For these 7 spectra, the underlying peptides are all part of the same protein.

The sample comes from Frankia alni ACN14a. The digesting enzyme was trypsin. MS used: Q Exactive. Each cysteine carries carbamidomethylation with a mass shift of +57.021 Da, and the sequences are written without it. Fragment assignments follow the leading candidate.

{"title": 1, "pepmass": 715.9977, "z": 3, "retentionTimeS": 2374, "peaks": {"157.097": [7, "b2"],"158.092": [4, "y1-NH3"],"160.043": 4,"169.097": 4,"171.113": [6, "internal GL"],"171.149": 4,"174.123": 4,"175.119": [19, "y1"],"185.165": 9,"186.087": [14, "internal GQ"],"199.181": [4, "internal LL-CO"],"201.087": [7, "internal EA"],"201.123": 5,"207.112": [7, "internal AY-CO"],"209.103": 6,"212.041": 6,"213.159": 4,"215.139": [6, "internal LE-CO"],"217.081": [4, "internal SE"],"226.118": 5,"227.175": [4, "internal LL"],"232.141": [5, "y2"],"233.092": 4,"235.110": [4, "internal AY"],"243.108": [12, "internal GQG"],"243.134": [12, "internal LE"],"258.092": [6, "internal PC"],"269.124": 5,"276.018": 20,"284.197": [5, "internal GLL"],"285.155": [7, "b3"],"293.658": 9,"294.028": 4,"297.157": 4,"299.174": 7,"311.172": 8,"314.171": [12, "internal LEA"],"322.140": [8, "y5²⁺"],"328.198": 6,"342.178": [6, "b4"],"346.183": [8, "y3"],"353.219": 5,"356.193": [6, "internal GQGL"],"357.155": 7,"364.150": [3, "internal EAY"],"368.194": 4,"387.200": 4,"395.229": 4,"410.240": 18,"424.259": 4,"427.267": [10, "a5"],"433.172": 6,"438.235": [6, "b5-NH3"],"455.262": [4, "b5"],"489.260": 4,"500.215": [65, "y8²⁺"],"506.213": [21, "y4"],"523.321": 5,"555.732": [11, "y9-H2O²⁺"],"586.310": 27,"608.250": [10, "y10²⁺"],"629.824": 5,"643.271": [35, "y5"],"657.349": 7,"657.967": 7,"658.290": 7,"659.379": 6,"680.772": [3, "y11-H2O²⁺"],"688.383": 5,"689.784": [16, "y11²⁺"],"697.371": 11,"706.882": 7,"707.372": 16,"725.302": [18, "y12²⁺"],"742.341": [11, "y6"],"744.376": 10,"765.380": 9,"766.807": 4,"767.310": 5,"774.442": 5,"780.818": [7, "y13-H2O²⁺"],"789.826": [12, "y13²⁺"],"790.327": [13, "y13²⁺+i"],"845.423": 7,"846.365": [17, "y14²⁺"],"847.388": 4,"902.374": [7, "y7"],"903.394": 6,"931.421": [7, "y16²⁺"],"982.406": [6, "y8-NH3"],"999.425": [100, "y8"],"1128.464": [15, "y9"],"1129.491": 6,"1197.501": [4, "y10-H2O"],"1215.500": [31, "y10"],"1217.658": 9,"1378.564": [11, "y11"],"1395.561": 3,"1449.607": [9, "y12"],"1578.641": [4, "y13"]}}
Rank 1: VGQGLLEAYSEPCVHCNGR
Estimated probability: 99%

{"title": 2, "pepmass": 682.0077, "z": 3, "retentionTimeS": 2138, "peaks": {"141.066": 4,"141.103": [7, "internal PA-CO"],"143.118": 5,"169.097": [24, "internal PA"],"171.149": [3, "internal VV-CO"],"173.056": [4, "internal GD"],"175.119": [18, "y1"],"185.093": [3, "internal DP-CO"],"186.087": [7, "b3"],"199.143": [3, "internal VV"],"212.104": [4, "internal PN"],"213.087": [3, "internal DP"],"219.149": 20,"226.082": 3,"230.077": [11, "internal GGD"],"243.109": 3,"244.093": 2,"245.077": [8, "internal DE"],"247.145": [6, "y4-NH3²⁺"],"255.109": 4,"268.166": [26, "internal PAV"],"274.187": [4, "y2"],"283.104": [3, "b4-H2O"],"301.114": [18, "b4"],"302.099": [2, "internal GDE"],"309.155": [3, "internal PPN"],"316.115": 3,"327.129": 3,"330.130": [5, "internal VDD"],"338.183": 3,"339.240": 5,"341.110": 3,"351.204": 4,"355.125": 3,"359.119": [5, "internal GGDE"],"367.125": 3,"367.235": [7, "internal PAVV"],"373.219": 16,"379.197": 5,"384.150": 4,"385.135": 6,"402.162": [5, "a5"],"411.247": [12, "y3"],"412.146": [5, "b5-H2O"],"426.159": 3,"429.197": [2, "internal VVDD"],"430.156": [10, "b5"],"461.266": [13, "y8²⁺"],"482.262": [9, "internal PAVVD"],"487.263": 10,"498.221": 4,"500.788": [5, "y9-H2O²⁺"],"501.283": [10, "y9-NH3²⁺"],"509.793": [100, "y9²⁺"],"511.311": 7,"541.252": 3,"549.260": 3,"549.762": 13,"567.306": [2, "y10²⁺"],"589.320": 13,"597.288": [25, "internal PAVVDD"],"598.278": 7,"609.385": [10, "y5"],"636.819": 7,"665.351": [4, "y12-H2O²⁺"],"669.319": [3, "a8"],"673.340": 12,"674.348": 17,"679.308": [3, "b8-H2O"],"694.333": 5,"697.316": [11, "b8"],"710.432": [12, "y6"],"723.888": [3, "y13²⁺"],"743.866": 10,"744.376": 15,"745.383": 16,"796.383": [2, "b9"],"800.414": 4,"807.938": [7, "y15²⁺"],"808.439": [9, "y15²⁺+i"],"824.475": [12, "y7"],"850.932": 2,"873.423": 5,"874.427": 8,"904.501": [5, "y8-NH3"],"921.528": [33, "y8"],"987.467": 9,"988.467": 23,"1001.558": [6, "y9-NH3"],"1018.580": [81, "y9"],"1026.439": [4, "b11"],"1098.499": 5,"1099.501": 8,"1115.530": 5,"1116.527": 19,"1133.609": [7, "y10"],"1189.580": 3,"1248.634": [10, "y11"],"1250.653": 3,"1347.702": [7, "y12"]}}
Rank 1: AGGDEPAVVDDPPNTVVHVR
Estimated probability: 99%

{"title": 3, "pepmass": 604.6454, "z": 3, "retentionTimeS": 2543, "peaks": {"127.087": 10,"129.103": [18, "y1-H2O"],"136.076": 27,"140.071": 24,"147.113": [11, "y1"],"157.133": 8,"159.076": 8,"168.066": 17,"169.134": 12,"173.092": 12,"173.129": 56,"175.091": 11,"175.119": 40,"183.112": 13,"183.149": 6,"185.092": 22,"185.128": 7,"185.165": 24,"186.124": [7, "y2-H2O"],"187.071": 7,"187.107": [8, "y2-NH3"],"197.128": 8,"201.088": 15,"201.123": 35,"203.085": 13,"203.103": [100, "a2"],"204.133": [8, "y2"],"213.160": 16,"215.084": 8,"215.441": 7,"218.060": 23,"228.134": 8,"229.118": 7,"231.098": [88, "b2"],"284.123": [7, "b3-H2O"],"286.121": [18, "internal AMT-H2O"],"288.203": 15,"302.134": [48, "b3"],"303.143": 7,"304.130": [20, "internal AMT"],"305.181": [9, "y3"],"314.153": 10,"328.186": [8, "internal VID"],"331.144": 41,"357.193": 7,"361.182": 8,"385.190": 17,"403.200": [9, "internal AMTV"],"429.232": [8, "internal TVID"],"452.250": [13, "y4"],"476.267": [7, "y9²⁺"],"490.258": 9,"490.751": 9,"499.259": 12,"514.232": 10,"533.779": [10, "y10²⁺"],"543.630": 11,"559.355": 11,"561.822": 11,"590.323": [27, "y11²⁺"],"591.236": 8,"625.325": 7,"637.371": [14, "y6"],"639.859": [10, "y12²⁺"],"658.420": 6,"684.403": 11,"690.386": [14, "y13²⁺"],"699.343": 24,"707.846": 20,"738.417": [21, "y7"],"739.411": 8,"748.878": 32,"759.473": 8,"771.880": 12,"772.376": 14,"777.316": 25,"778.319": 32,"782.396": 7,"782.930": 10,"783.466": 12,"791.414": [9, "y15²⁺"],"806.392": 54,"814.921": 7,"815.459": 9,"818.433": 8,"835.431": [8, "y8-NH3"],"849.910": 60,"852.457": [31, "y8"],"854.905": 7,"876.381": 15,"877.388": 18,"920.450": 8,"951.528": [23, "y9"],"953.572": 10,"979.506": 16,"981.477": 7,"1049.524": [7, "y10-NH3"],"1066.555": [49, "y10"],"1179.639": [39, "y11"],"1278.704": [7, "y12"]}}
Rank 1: TEAMTVIDVNTGKFTGK
Estimated probability: 99%
Probably mixed in: CGLVWDDADR, charge 2, m/z 603.76; its peaks: y1 at 175.119; b2 at 218.060; b3 at 331.144; y3 at 361.182; y5 at 591.236; y6 at 777.316; y7 at 876.381

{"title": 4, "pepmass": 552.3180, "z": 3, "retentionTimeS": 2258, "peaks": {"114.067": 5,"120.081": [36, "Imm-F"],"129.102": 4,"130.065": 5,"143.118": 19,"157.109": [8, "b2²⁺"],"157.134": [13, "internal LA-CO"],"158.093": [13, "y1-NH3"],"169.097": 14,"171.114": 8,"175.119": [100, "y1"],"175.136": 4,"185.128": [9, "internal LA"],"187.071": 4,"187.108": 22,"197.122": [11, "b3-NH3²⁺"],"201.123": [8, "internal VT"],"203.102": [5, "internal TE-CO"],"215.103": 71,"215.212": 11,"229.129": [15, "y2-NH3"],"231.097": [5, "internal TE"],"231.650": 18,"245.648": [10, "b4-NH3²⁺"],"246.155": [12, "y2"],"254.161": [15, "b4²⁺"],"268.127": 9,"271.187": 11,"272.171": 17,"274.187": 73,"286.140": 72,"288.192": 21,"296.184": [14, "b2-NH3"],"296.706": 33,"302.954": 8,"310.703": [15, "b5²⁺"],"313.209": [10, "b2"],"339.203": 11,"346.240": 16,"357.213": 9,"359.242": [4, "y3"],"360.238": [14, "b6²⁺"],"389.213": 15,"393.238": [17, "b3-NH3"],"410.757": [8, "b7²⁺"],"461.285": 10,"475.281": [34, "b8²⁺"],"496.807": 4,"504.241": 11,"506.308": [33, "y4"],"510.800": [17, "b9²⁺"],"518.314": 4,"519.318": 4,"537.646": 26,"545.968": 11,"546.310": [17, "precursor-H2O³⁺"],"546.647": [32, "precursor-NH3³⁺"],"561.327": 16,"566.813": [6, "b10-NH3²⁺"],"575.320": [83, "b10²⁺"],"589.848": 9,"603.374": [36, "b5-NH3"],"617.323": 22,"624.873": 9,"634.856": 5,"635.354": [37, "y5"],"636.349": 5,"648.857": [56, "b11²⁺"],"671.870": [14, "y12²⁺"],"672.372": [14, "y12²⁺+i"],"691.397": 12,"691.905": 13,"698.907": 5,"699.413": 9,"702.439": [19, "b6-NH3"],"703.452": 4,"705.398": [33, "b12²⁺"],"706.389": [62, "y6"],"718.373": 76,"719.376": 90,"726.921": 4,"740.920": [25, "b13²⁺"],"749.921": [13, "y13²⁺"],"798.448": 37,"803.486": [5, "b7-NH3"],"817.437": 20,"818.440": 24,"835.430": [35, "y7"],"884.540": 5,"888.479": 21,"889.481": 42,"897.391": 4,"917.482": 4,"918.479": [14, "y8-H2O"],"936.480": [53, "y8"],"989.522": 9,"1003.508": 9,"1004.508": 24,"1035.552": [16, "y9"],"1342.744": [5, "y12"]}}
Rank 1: RRPPIVTEAEFLAR
Estimated probability: 99%
Probably mixed in: VDAVTLDDVR, charge 2, m/z 551.79; its peaks: b2 at 215.103; y2 at 274.187; b3 at 286.140; y3 at 389.213; y4 at 504.241; y5 at 617.323; y6 at 718.373; y7 at 817.437; y8 at 888.479; y9 at 1003.508

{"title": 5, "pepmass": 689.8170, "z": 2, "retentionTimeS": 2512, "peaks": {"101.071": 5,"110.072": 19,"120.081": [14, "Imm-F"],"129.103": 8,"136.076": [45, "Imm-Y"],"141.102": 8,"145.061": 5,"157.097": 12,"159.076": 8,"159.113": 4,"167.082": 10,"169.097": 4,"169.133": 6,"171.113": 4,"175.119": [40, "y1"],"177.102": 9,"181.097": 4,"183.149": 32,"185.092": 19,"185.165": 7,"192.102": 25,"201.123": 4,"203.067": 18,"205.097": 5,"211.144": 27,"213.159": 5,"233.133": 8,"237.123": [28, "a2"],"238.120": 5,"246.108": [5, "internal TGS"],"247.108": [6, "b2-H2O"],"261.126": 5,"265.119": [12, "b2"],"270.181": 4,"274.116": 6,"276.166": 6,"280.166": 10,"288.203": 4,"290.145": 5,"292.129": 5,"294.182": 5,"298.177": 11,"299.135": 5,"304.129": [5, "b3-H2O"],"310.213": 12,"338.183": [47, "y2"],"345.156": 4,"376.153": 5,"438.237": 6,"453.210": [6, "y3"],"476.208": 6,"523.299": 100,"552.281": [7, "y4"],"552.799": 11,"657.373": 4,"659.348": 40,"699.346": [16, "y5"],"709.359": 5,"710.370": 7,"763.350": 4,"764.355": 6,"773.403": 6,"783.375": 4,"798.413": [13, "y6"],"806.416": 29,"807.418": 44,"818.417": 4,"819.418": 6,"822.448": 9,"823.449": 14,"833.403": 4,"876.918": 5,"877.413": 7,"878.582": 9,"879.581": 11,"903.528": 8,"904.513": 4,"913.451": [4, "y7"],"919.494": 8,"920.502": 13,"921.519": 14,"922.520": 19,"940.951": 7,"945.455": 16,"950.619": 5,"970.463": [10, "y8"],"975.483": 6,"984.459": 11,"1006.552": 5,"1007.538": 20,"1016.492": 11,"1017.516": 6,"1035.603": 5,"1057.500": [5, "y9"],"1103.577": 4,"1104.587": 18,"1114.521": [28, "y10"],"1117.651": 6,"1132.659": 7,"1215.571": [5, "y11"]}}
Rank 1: YTGSGDVFVDYR
Estimated probability: 99%

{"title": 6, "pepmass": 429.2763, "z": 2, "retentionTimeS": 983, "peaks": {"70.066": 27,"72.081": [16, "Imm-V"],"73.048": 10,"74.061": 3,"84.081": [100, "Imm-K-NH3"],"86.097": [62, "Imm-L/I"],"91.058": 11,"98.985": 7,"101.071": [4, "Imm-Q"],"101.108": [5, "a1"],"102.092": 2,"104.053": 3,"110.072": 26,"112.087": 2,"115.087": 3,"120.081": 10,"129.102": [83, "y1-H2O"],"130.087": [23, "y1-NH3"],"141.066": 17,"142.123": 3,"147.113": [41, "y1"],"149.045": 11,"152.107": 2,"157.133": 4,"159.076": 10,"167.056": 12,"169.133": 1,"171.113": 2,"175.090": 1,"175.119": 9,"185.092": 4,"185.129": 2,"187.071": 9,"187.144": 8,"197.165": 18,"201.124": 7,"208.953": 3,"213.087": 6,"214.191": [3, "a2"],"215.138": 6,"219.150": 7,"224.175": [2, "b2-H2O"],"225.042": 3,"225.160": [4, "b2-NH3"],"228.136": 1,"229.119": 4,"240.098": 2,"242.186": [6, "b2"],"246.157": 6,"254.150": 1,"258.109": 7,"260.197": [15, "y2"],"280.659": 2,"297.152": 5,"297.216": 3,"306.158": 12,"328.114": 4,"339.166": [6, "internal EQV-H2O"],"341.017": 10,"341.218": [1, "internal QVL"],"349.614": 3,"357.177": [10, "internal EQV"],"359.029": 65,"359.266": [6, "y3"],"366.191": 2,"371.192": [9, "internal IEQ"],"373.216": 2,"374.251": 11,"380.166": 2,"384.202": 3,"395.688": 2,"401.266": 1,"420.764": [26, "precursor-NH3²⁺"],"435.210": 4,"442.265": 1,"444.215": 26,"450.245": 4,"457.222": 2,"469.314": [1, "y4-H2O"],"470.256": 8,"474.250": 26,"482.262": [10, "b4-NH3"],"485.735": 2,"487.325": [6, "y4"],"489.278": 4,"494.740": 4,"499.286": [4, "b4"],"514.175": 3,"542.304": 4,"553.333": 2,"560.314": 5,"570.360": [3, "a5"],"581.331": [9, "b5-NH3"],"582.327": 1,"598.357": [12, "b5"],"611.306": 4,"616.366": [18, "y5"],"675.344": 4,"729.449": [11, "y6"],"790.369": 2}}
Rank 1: KIEQVLK
Estimated probability: 99%

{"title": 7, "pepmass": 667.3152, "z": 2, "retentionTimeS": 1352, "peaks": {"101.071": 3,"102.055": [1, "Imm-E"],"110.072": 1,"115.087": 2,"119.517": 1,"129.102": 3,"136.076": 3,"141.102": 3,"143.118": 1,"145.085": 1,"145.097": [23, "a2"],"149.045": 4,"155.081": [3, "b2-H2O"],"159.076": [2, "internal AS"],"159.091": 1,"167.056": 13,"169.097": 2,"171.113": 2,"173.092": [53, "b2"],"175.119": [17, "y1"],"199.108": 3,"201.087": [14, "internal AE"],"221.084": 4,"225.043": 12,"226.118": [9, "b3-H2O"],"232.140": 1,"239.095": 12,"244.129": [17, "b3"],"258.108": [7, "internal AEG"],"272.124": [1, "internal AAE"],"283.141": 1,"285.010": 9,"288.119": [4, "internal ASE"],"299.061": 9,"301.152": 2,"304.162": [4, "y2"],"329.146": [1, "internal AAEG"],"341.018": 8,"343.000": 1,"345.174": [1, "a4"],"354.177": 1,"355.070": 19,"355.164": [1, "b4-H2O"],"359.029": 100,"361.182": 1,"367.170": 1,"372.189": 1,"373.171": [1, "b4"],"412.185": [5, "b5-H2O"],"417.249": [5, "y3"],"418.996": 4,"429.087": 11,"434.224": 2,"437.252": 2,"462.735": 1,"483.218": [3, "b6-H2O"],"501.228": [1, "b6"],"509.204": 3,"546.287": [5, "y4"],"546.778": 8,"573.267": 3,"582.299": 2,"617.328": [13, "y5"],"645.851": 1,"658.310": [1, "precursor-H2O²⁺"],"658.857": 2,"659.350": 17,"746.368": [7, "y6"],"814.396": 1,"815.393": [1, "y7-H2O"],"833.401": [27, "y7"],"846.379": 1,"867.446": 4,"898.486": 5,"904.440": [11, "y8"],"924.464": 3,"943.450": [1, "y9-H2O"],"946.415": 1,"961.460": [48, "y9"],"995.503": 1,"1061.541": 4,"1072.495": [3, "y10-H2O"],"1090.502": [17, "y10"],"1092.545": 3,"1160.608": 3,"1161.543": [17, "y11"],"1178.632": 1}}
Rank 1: TAAEGASEAELER
Estimated probability: 99%

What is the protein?
Ribonuclease E (FRAAL1923, Q0RPG0).

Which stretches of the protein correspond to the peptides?
AGGDEPAVVDDPPNTVVHVR (687-706), RRPPIVTEAEFLAR (740-753), KIEQVLK (842-848), TAAEGASEAELER (921-933), YTGSGDVFVDYR (1009-1020), TEAMTVIDVNTGKFTGK (1046-1062), VGQGLLEAYSEPCVHCNGR (1143-1161).

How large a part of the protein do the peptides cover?
They account for 102 of the protein's 1373 residues (7%).